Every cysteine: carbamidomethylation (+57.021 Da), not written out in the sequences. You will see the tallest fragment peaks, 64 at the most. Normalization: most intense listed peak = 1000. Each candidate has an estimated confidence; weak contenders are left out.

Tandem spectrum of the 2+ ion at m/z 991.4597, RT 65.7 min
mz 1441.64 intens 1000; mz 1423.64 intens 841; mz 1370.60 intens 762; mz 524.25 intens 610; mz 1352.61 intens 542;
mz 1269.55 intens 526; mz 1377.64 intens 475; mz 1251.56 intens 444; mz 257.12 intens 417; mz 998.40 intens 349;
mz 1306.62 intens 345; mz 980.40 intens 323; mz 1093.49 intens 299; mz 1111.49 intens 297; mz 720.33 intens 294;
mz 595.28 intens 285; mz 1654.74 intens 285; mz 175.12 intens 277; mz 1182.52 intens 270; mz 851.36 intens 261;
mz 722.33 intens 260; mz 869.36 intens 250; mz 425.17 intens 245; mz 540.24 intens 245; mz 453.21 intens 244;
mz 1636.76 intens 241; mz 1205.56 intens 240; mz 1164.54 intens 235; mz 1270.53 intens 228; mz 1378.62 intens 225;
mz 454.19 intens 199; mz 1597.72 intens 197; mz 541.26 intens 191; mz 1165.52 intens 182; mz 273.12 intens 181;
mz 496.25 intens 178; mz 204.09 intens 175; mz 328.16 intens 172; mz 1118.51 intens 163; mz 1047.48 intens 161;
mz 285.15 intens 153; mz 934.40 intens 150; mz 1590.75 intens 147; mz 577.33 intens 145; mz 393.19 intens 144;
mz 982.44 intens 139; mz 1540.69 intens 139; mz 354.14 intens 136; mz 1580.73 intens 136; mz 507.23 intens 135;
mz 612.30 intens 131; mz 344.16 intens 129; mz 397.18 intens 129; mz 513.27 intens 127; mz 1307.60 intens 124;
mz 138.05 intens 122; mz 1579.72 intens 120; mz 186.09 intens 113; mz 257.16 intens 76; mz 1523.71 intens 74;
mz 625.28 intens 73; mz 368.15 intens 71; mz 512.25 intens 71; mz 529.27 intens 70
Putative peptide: AANAGGVATSALEM(ox)SQNSMR
Assignment confidence: 99%
Modified residues: oxidation on M14; Formula: C77H132N26O31S2; Calculated mass: 1980.8993 Da; Precursor error: +2.8 ppm; Matched intensity: 74%; Bonds covered: 15 of 19; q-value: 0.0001; Precursor neutral mass: 1980.905 Da
Peak identities:
mz,ion
175.12,y1
186.09,internal-AN
257.12,b3
285.15,internal-AGGV
328.16,b4
368.15,b5-NH3
393.19,y3
507.23,y4
524.25,b7-NH3
541.26,b7
595.28,b8-NH3
612.30,b8
722.33,y6
851.36,y7-H2O
869.36,y7
934.40,y8-CH4SO
980.40,y8-H2O
982.44,precursor-H2O(2+)
998.40,y8
1047.48,y9-CH4SO
1093.49,y9-H2O
1111.49,y9
1165.52,y10-NH3
1182.52,y10
1205.56,y11-CH4SO
1251.56,y11-H2O
1269.55,y11
1352.61,y12-H2O
1370.60,y12
1377.64,y13-CH4SO
1423.64,y13-H2O
1441.64,y13
1523.71,y14-NH3
1540.69,y14
1579.72,y15-H2O
1580.73,y15-NH3
1590.75,y16-CH4SO
1597.72,y15
1636.76,y16-H2O
1654.74,y16

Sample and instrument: The proteins underwent trypsin digestion.